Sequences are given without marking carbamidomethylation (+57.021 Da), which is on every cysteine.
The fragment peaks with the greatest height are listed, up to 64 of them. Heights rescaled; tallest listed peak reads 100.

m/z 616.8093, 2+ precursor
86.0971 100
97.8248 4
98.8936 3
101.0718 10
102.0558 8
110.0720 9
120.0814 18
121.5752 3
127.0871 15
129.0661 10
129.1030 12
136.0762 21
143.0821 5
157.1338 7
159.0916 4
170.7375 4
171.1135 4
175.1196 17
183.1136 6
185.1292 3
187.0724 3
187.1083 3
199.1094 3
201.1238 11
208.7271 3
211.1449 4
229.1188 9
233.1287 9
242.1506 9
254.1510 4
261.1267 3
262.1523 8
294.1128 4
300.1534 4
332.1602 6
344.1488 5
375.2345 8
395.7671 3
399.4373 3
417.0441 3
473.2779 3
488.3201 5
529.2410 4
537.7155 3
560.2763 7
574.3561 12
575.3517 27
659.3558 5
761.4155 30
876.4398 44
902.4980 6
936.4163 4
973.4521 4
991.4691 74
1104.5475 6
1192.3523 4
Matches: {"GALDDGESLISR": "confident"}
Modifications: none | Elemental formula: C50H85N15O21 | Monoisotopic mass: 1231.6044 Da | Share of listed intensity explained: 66% | Bonds covered: 9 of 11 | Stretches of unproven order: G1-A2, G6-E7
Matched peaks:
86.0971 100 immonium L/I
97.8248 4 ?
98.8936 3 ?
101.0718 10 a2
102.0558 8 immonium E
110.0720 9 ?
120.0814 18 ?
121.5752 3 ?
127.0871 15 ?
129.0661 10 b2
129.1030 12 ?
136.0762 21 ?
143.0821 5 ?
157.1338 7 AL-CO internal
159.0916 4 ?
170.7375 4 ?
171.1135 4 ?
175.1196 17 y1
183.1136 6 SL-H2O internal
185.1292 3 AL internal
187.0724 3 GE internal
187.1083 3 ?
199.1094 3 ?
201.1238 11 SL internal
208.7271 3 ?
211.1449 4 ?
229.1188 9 LD internal
233.1287 9 ?
242.1506 9 b3
254.1510 4 ?
261.1267 3 ?
262.1523 8 y2
294.1128 4 ?
300.1534 4 ALD internal
332.1602 6 ?
344.1488 5 ?
375.2345 8 y3
395.7671 3 ?
399.4373 3 ?
417.0441 3 ?
473.2779 3 ?
488.3201 5 y4
529.2410 4 ?
537.7155 3 ?
560.2763 7 ?
574.3561 12 ?
575.3517 27 y5
659.3558 5 ?
761.4155 30 y7
876.4398 44 y8
902.4980 6 ?
936.4163 4 ?
973.4521 4 y9-H2O
991.4691 74 y9
1104.5475 6 y10
1192.3523 4 ?

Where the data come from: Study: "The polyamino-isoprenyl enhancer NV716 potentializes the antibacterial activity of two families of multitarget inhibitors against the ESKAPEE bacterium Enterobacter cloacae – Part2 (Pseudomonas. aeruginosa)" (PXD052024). The analysed material came from Pseudomonas aeruginosa BWHPSA046. Sample conditions: strain: PAO1; material: total cell lysate; extract: streptavidin enrichment of desthiobiotin-clicked proteins. The sample was digested using trypsin. Instrument for these spectra: Q Exactive Plus. Multiply charged fragments may be listed at their singly charged m/z, since the data were charge-deconvoluted.